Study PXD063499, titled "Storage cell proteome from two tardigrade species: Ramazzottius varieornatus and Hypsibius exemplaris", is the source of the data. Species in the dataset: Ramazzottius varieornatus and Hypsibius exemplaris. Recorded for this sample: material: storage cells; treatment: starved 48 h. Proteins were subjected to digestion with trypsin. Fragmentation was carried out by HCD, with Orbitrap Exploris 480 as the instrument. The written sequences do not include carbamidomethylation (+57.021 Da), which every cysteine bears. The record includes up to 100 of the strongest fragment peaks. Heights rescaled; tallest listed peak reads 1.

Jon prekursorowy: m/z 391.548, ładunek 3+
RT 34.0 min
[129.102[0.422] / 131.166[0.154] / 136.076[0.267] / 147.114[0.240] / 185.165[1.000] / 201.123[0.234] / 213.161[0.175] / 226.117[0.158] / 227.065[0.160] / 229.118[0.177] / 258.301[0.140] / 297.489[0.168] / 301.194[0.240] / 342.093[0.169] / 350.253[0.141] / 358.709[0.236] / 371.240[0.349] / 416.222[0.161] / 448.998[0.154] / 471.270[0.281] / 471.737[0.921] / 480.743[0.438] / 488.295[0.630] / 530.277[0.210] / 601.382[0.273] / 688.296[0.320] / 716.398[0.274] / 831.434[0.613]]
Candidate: LVEDDLNARK [99%]
Modifications: none
Chemical formula: C49H85N15O18
Calculated monoisotopic mass: 1171.6197 Da
Protein match: Spectrin beta chain (BV898_08135, A0A1W0WRL2)
Order not fixed by the main ion series: N7-R9
Marked peaks: 129.10 -> y1-H2O; 147.11 -> y1; 185.17 -> a2; 201.12 -> VE-CO internal; 213.16 -> b2; 229.12 -> VE internal; 301.19 -> y5^2+; 358.71 -> y6^2+; 416.22 -> y7^2+; 471.27 -> y4-NH3; 471.74 -> y8-H2O^2+; 480.74 -> y8^2+; 488.30 -> y4; 530.28 -> y9^2+; 601.38 -> y5; 831.43 -> y7